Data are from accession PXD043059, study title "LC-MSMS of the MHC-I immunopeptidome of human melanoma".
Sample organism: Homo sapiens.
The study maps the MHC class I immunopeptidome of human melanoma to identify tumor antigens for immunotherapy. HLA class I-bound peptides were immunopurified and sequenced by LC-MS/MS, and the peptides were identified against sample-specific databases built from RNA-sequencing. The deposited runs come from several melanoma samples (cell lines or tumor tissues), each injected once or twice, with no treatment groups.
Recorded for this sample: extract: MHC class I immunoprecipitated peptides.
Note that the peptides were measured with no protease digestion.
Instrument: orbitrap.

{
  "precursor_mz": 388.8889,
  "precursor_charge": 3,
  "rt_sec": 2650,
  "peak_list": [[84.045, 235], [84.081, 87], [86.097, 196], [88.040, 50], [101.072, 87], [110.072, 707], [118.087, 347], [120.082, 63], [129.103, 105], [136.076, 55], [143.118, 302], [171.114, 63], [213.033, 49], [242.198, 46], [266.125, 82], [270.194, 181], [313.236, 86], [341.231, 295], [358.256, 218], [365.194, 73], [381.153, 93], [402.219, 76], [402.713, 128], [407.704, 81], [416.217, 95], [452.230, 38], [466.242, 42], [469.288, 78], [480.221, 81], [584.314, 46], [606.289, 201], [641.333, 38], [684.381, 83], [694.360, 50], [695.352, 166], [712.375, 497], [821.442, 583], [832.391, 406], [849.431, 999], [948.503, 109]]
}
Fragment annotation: 118.09 (y1 +V), 270.19 (b2 +RL), 341.23 (b3 +A), 469.29 (b4 +Q), 584.31 (b5 +D), 641.33 (b6 +G), 712.38 (b7 +A), 849.43 (b8 +H), 948.50 (b9 +V), 694.36 (b7-H2O), 695.35 (b7-NH3), 416.22 (b8-H2O²⁺), 466.24 (b9-NH3²⁺), 242.20 (a2), 313.24 (a3), 684.38 (a7), 821.44 (a8), 266.13 (internal GAH), 365.19 (internal GAHV), 381.15 (internal DGAH), 84.05 (imm Q-NH3), 86.10 (imm L/I), 88.04 (imm D), 101.07 (imm Q), 110.07 (imm H)
Peptide candidates: {"RLAQDGAHVVV": "99%"}
PTMs: none | Calculated mass: 1163.6411 Da | Error: +3.2 ppm | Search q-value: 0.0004 | Neutral mass: 1163.645 Da | Order not fixed by the main ion series: R1-L2